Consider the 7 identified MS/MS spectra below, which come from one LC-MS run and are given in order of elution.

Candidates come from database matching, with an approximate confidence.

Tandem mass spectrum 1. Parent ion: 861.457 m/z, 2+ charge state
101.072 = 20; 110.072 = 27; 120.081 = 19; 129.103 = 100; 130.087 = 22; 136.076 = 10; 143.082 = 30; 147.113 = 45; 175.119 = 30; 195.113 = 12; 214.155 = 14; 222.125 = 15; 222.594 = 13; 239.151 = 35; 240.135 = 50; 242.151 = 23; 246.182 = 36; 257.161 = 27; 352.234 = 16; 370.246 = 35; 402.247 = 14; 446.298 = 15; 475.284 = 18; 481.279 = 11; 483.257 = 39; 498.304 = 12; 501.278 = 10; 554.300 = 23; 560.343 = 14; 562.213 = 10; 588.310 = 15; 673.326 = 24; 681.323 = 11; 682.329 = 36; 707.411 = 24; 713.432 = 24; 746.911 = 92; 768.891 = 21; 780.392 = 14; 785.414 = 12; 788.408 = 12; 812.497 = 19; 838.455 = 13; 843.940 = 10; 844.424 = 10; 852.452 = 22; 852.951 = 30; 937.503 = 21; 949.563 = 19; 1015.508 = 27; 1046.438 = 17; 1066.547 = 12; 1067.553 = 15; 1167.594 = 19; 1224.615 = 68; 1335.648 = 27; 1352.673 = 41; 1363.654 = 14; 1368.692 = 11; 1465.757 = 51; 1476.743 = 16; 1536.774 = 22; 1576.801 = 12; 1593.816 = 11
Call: KQIQGTETEFNSLVK (99%)
Calculated monoisotopic mass: 1720.8996 Da
Fragment assignments: y1 = 147.11; y2 = 246.18; y4 = 446.30; y5 = 560.34; y6 = 707.41; y8 = 937.50; y9 = 1066.55; y10 = 1167.59; y11 = 1224.62; y12 = 1352.67; y13 = 1465.76; y14 = 1593.82; b2 = 257.16; b3 = 370.25; b4 = 498.30; b7 = 785.41; b9 = 1015.51; b12 = 1363.65; b12++ = 682.33; b13 = 1476.74; b14++ = 788.41; y1-H2O = 129.10; y1-NH3 = 130.09; y12-NH3 = 1335.65; y14-NH3 = 1576.80; b2-H2O = 239.15; b2-NH3 = 240.14; b3-H2O = 352.23; b4-NH3 = 481.28; b12-H2O++ = 673.33; p-H2O++ = 852.45; p-NH3++ = 852.95; internal QI-CO = 214.16; internal QI = 242.15; imm(Q) = 101.07; imm(F) = 120.08; y9 isotope = 1067.55

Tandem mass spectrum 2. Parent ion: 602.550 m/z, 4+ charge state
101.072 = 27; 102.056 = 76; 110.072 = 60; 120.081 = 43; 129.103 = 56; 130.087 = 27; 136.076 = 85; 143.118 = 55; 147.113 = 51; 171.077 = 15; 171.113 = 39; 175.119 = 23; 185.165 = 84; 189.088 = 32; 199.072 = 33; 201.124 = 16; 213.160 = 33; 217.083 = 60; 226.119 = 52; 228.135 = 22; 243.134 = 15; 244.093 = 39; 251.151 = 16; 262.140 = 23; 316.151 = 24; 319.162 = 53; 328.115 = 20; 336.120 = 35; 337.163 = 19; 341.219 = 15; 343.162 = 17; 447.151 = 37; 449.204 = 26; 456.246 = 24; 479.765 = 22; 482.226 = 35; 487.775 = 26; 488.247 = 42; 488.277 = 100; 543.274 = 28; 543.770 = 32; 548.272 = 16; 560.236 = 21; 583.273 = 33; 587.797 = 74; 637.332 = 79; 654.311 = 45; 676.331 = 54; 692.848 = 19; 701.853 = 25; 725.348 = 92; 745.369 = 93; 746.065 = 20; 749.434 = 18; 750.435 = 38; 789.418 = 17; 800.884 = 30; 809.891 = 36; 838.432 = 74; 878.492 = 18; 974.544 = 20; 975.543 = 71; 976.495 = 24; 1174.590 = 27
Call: LVQDYGLESEVAQHLAATYGDK (99%)
Calculated monoisotopic mass: 2406.1703 Da
Fragment assignments: y1 = 147.11; y2 = 262.14; y3 = 319.16; y4 = 482.23; y5 = 583.27; y6 = 654.31; y7 = 725.35; y8 = 838.43; y9++ = 488.25; y11 = 1174.59; y11++ = 587.80; y12++ = 637.33; y13++ = 701.85; y14++ = 745.37; y15++ = 809.89; b2 = 213.16; b3 = 341.22; b4 = 456.25; b6 = 676.33; b7 = 789.42; y1-H2O = 129.10; y1-NH3 = 130.09; y10-H2O++ = 543.27; y10-NH3++ = 543.77; y13-H2O++ = 692.85; y15-H2O++ = 800.88; a2 = 185.17; internal GL-CO = 143.12; internal GL = 171.11; internal ES-CO = 189.09; internal ES-H2O = 199.07; internal ES = 217.08; internal VQ = 228.14; internal LE = 243.13; internal QD = 244.09; internal HL = 251.15; internal SEV = 316.15; internal DYG = 336.12; internal AQH = 337.16; internal VQD = 343.16; internal DYGL = 449.20; imm(Q) = 101.07; imm(E) = 102.06; imm(H) = 110.07; imm(Y) = 136.08

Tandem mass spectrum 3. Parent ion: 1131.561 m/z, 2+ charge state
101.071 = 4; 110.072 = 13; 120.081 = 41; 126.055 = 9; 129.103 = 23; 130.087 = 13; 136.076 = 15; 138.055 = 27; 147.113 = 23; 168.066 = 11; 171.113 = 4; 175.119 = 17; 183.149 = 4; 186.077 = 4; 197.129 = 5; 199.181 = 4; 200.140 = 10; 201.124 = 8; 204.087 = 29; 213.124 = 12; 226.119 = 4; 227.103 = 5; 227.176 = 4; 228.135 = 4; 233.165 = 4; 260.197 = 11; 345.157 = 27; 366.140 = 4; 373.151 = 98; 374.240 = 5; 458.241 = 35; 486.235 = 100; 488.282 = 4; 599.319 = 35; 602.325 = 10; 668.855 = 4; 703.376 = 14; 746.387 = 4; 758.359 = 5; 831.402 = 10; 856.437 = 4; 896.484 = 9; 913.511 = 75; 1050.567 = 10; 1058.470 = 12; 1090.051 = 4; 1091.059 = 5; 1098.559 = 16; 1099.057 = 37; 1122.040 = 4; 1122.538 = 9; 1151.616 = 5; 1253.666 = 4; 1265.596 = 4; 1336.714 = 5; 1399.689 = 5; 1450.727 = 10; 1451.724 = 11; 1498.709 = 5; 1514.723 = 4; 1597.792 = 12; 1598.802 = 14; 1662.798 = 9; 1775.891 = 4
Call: Q(deam)NFLLFDMTTHPLTNNNIK (90%); alternatively QN(deam)FLLFDMTTHPLTNNNIK (5%)
The doubt is over which residue is modified.
Calculated monoisotopic mass: 2261.1151 Da
Fragment assignments (top candidate): y1 = 147.11; y2 = 260.20; y3 = 374.24; y4 = 488.28; y5 = 602.33; y6 = 703.38; y8 = 913.51; y9 = 1050.57; y10 = 1151.62; y1-H2O = 129.10; y1-NH3 = 130.09; y8-NH3 = 896.48; b3-H2O = 373.15; b4-H2O = 486.24; b5-H2O = 599.32; b6-H2O = 746.39; internal LL-CO = 199.18; internal NI-CO = 200.14; internal LL = 227.18; internal NI = 228.14; imm(H) = 110.07; imm(F) = 120.08

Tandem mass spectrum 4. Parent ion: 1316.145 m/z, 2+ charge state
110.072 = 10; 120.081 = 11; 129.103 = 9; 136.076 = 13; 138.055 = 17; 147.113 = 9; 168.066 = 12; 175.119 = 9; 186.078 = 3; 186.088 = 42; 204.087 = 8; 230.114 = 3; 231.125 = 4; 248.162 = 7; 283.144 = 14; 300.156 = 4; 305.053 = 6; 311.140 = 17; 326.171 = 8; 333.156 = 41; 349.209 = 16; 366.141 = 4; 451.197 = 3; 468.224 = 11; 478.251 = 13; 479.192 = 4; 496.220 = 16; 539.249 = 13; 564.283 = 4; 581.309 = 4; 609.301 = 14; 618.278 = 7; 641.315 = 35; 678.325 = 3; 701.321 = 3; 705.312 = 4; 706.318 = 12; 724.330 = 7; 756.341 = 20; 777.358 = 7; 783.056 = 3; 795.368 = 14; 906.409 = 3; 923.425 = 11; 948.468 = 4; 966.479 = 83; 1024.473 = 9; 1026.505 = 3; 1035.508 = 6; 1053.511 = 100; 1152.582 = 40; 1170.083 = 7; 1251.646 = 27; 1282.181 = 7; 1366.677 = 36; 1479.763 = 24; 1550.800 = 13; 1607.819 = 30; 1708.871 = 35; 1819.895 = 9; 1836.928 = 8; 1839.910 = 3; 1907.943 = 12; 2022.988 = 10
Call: GQFYLDAQTGALDVVSPLDYETTK (99%)
Calculated monoisotopic mass: 2630.2752 Da
Fragment assignments: y1 = 147.11; y2 = 248.16; y3 = 349.21; y4 = 478.25; y5 = 641.32; y6 = 756.34; y8 = 966.48; y9 = 1053.51; y10 = 1152.58; y11 = 1251.65; y12 = 1366.68; y13 = 1479.76; y14 = 1550.80; y15 = 1607.82; y16 = 1708.87; y17 = 1836.93; y19 = 2022.99; b2 = 186.09; b3 = 333.16; b4 = 496.22; b5 = 609.30; b6 = 724.33; b7 = 795.37; b8 = 923.43; b9 = 1024.47; y1-H2O = 129.10; y8-H2O = 948.47; y9-H2O = 1035.51; y17-NH3 = 1819.90; b4-NH3 = 479.19; b6-H2O = 706.32; b7-H2O = 777.36; b8-NH3 = 906.41; a4 = 468.22; a5 = 581.31; internal QT = 230.11; internal FY-CO = 283.14; internal LDA = 300.16; internal FY = 311.14; internal PLD = 326.17; internal FYLD = 539.25; internal PLDYE = 618.28; imm(F) = 120.08; imm(Y) = 136.08

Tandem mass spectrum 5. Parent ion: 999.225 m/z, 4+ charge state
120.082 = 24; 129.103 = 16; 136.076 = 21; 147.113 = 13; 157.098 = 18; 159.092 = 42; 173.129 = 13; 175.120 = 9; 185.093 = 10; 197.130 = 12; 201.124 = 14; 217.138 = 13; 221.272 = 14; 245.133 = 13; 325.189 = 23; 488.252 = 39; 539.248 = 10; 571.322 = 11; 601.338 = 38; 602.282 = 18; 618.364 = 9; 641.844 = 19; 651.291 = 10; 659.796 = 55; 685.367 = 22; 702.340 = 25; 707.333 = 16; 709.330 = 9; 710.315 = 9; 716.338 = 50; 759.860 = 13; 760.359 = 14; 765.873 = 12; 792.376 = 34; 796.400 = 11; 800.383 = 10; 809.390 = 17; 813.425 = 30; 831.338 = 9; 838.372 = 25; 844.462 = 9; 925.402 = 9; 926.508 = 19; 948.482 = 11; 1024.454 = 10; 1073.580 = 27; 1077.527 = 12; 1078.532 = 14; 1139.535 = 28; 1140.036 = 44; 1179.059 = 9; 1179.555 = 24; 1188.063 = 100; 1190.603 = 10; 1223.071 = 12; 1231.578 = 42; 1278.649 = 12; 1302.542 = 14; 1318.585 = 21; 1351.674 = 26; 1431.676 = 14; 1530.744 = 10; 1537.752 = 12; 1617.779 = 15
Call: (ac)-VGQYLKDEDDDLVSPPNTEGNQWYDFLQNSSHLK (85%)
Calculated monoisotopic mass: 3992.8341 Da
Fragment assignments: y1 = 147.11; y5 = 571.32; y6 = 685.37; y7 = 813.43; y8 = 926.51; y9 = 1073.58; y11 = 1351.67; y12 = 1537.75; y19++ = 1139.54; y20++ = 1188.06; y20+++ = 792.38; y21++ = 1231.58; y1-H2O = 129.10; y7-NH3 = 796.40; y20-H2O++ = 1179.06; y20-NH3++ = 1179.56; y21-NH3++ = 1223.07; internal SP-CO = 157.10; internal SP = 185.09; internal PPNTE = 539.25; imm(F) = 120.08; imm(Y) = 136.08; imm(W) = 159.09; y19++ isotope = 1140.04

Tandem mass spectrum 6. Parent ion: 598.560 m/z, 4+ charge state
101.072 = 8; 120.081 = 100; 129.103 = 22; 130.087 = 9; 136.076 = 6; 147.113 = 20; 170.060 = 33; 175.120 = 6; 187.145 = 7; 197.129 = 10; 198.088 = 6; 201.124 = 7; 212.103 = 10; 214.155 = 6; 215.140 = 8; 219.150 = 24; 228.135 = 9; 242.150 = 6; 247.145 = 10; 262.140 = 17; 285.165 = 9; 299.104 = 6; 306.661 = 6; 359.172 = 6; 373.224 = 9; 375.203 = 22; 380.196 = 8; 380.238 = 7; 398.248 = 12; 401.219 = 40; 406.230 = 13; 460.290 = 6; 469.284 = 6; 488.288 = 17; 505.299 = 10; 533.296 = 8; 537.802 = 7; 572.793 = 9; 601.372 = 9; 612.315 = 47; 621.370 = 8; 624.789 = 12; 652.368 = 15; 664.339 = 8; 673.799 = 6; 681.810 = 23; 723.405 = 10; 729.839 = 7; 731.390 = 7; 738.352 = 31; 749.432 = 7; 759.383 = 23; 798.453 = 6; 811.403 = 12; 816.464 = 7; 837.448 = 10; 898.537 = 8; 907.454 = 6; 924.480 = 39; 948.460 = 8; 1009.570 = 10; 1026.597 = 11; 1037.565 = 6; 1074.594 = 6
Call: FVQLINTVLNGDQHFMSALDK isolated at M+1 (90%)
Calculated monoisotopic mass: 2389.2100 Da
Fragment assignments: y1 = 147.11; y2 = 262.14; y5 = 533.30; y6 = 664.34; y7 = 811.40; y8 = 948.46; y11++ = 624.79; y12++ = 681.81; y13++ = 738.35; b2 = 247.15; b3 = 375.20; b4 = 488.29; b5 = 601.37; b7 = 816.46; y1-H2O = 129.10; y1-NH3 = 130.09; y13-NH3++ = 729.84; b7-H2O = 798.45; a2 = 219.15; a4 = 460.29; internal TV = 201.12; internal QL-CO = 214.16; internal VQ = 228.14; internal QL = 242.15; imm(Q) = 101.07; imm(F) = 120.08

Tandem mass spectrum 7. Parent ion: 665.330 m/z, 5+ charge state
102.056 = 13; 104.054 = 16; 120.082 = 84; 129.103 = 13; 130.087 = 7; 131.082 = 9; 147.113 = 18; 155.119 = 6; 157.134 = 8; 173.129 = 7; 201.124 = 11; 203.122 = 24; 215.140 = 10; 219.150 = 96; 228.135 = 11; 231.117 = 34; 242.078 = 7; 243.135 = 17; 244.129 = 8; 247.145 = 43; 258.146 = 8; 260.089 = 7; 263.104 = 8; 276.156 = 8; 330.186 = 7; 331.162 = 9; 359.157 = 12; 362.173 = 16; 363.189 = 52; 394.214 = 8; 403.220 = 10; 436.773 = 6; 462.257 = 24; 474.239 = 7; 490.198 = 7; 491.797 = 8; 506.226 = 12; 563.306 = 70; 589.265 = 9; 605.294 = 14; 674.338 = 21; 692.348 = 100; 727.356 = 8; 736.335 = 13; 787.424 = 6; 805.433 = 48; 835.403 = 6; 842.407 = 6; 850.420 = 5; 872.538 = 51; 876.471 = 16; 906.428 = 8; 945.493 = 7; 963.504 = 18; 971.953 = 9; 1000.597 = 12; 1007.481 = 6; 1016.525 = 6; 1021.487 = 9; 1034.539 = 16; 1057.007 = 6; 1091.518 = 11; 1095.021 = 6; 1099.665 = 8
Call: VFDSGVMVIELQSHKEEEMVASALETVSEK isolated at M+1 (90%)
Calculated monoisotopic mass: 3320.6156 Da
Fragment assignments: y1 = 147.11; y2 = 276.16; y3 = 363.19; y4 = 462.26; y5 = 563.31; y6 = 692.35; y7 = 805.43; y7++ = 403.22; y8 = 876.47; y9 = 963.50; y10 = 1034.54; b2 = 247.15; b3 = 362.17; b5 = 506.23; b6 = 605.29; b7 = 736.34; b8 = 835.40; b19++ = 1095.02; y1-H2O = 129.10; y1-NH3 = 130.09; y2-H2O = 258.15; y6-H2O = 674.34; y7-H2O = 787.42; y7-H2O++ = 394.21; y9-H2O = 945.49; y10-H2O = 1016.53; a2 = 219.15; internal TV-CO = 173.13; internal TV = 201.12; internal VM-CO = 203.12; internal IE-CO = 215.14; internal VM = 231.12; internal DSG-H2O = 242.08; internal IE = 243.14; internal SGV = 244.13; internal DSG = 260.09; internal FD = 263.10; internal VMV = 330.19; internal DSGV = 359.16; imm(E) = 102.06; imm(M) = 104.05; imm(F) = 120.08

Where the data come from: Species of origin: Homo sapiens. The sample: material: bladder tissue; method: LC-MS/MS, Q Exactive HF. The digestion used trypsin. For these spectra the fragmentation method was HCD.